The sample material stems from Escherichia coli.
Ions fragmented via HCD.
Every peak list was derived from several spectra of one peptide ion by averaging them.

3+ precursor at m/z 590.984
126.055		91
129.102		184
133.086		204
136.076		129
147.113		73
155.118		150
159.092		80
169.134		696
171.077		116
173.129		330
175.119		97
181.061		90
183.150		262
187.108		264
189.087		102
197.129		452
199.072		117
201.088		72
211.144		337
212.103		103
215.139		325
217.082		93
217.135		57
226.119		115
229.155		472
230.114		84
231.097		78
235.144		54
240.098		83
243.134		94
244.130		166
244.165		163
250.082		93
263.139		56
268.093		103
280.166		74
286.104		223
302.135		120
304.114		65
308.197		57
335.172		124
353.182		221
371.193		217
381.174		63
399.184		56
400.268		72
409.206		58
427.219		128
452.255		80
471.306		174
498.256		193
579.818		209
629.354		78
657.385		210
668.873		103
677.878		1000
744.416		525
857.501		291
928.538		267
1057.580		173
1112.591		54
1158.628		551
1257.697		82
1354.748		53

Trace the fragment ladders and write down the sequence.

From precursor m/z 590.984 and charge 3+, the neutral mass comes to 1769.930 Da.

y series, C-terminal end first, starting from the mass of water plus a proton (19.018):
y1 147.113: +128.095 = K
y2 244.165: +97.052 = P
y3 400.268: +156.103 = R
y4 471.306: +71.038 = A
y5 657.385: +186.079 = W
y6 744.416: +87.031 = S
y7 857.501: +113.085 = L/I
y8 928.538: +71.037 = A
y9 1057.580: +129.042 = E
y10 1158.628: +101.048 = T
y11 1257.697: +99.069 = V
y12 1354.748: +97.051 = P
How far from the last y ion to MH+? 416.19 = a gap (residues unknown)

b series from the N-terminal end, starting value H+ (1.007):
b2 217.082: +216.075 = tentatively C + L/I, or D + T, or E + S, order unknown
b3 304.114: +87.032 = S

From b 304.114, y 1354.748 and the neutral mass: 113.08 = L/I

Combined: [216.075]SLPVTEALSWARPK. These steps give only the mass of each gap. Leu and Ile weigh the same, so both are written L.

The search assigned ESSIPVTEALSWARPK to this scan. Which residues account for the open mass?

216.075 = ES (calculated 216.075)
Total: 1769.931 Da calculated, 1769.930 Da from the precursor.

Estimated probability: 0.99
Peak assignments: y1-H2O (129.102) | y1 (147.113) | imm W (159.092) | PV-CO internal (169.134) | IP-CO internal (183.150) | a2 (189.087) | PV internal (197.129) | b2-H2O (199.072) | EA internal (201.088) | IP internal (211.144) | b2 (217.082) | TE internal (231.097) | y2 (244.165) | b3-H2O (286.104) | TEA internal (302.135) | b3 (304.114) | b4-H2O (399.184) | y3 (400.268) | PVTE internal (427.219) | y4 (471.306) | PVTEA internal (498.256) | y10(2+) (579.818) | y11(2+) (629.354) | y5 (657.385) | y12-H2O(2+) (668.873) | y12(2+) (677.878) | y6 (744.416) | y7 (857.501) | y8 (928.538) | y9 (1057.580) | y10 (1158.628) | y11 (1257.697) | y12 (1354.748)